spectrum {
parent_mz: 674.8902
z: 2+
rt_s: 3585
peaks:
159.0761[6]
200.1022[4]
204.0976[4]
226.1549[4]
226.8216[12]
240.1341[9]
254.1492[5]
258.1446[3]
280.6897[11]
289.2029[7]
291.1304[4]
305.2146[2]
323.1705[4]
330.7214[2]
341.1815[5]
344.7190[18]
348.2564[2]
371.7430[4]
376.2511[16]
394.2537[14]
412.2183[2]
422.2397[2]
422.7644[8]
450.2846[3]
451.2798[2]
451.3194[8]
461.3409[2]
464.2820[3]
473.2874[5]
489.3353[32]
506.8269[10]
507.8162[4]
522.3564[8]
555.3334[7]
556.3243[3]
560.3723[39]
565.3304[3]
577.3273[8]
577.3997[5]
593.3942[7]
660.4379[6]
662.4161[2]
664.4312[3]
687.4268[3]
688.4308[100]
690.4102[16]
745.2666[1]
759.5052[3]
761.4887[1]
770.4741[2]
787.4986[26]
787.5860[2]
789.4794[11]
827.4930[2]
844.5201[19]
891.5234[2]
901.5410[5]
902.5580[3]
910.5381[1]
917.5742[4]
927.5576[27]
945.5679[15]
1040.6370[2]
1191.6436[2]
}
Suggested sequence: [TMTpro]-AIAQVGTISAN [near certain, 99%]
Modifications: a TMTpro tag on the N-terminus | Formula: C52[13C]7H102N14[15N]2O19 | Calculated monoisotopic mass: 1347.7683 Da | Explained intensity: 59% | Cleavages seen: 9 of 10 | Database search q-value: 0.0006 | Termini: one end was not made by the enzyme
Peak identities: 159.0761 -> internal GT, 200.1022 -> internal AQ, 204.0976 -> y2, 240.1341 -> internal VGT-18, 258.1446 -> internal VGT, 291.1304 -> y3, 305.2146 -> intact tag, 348.2564 -> a1, 376.2511 -> b1, 461.3409 -> a2, 489.3353 -> b2, 560.3723 -> b3, 660.4379 -> a4, 688.4308 -> b4, 759.5052 -> a5, 770.4741 -> b5-17, 787.4986 -> b5, 827.4930 -> b6-17, 844.5201 -> b6, 917.5742 -> a7, 927.5576 -> b7-18, 945.5679 -> b7, 1040.6370 -> b8-18

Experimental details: The peptides come from proteins digested with trypsin. The peptides were measured on Orbitrap Fusion Lumos.